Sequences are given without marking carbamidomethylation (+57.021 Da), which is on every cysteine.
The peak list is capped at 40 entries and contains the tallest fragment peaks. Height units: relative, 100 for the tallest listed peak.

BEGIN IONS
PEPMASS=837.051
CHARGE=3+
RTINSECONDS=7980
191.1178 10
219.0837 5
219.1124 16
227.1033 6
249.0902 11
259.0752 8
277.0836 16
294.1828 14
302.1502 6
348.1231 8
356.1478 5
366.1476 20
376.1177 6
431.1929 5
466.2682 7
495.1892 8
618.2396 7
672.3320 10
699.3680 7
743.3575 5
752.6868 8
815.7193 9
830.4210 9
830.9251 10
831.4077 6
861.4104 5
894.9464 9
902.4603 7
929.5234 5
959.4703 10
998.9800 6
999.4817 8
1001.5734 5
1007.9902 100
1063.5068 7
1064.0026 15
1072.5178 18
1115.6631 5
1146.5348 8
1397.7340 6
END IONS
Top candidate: FAM(+15.99)EPEEFDADTLREFVTAFK
Estimated confidence: fairly confident
Calculated mass: 2508.1519 Da
Precursor neutral mass: 2508.131 Da
Stretches of unproven order: F1-A2, F8-D9, A10-V17, T18-A19, F20-K21
Peak identities: 294.18 is y2, 466.27 is y4, 1397.73 is y12, 699.37 is y12++, 830.42 is y14++, 894.95 is y15++, 959.47 is y16++, 1007.99 is y17++, 1072.52 is y18++, 219.11 is b2, 366.15 is b3, 495.19 is b4, 998.98 is y17-H2O++, 999.48 is y17-NH3++, 1063.51 is y18-H2O++, 1064.00 is y18-NH3++, 302.15 is b3-CH4SO, 431.19 is b4-CH4SO, 191.12 is a2, 815.72 is precursor-CH4SO+++, 227.10 is int(EP), 249.09 is int(M(+15.99)E-CO), 259.08 is int(M(+15.99)E-H2O), 277.08 is int(M(+15.99)E), 348.12 is int(AM(+15.99)E), 356.15 is int(EPE), 618.24 is int(PEEFD), 830.93 is y14++ M+1

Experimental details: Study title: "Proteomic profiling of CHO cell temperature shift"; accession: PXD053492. The origin of the sample is Cricetulus griseus. The sample: strain: CHO-K1 (monoclonal antibody producing); material: cells; medium: SFM-II; treatment: 37 °C (no shift). The protein sample was treated with trypsin for digestion. Mass spectrometer Orbitrap Eclipse, fragmentation HCD.